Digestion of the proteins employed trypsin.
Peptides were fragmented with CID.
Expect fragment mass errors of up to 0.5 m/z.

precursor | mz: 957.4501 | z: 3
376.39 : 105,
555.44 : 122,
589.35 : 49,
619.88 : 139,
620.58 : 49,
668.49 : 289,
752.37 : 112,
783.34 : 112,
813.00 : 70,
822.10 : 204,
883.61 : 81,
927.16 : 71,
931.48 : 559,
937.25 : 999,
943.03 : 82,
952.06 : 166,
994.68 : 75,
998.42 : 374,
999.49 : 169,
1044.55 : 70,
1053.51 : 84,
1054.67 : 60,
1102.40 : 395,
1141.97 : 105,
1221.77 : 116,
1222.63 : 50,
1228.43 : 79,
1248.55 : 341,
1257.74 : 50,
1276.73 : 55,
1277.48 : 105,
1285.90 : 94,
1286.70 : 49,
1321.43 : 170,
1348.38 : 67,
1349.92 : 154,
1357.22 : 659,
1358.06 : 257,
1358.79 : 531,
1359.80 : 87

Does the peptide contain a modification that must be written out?
Yes, this peptide carries a TMT 6/10/11-plex tag on the N-terminus, carbamidomethylation on C3 and a TMT 6/10/11-plex tag on K19.

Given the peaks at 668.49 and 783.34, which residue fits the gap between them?
The gap comes to 114.85. The residue that fits is aspartate (D), residue mass 115.03.

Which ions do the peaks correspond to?
376.39 -> y1, 668.49 -> y3, 783.34 -> y4, 555.44 -> y7++, 619.88 -> y8++, 822.10 -> y11++, 937.25 -> y13++, 994.68 -> y14++, 1141.97 -> y16++, 1221.77 -> y17++, 1285.90 -> y18++, 589.35 -> b3, 883.61 -> b5, 998.42 -> b6, 1228.43 -> b8, 1044.55 -> b15++, 1102.40 -> b16++, 813.00 -> y11-H2O++, 1276.73 -> y18-H2O++, 752.37 -> b4 or b10++, 999.49 -> b6 iso1

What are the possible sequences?
(tmt)-AQC(cam)YMDTEQFEEAVRDYEK(tmt) (secure)

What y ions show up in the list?
y1, y3, y4, y7, y8, y11, y13, y14, y16, y17 and y18.

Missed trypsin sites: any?
1 in total, after R15.

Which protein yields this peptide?
DnaJ homolog subfamily C member 7 (Dnajc7, Q9QYI3), residues 335 to 353.

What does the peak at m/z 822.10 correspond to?
The ion y11++ accounts for m/z 822.10: the last 11 residues (QFEEAVRDYEK), charge 2+.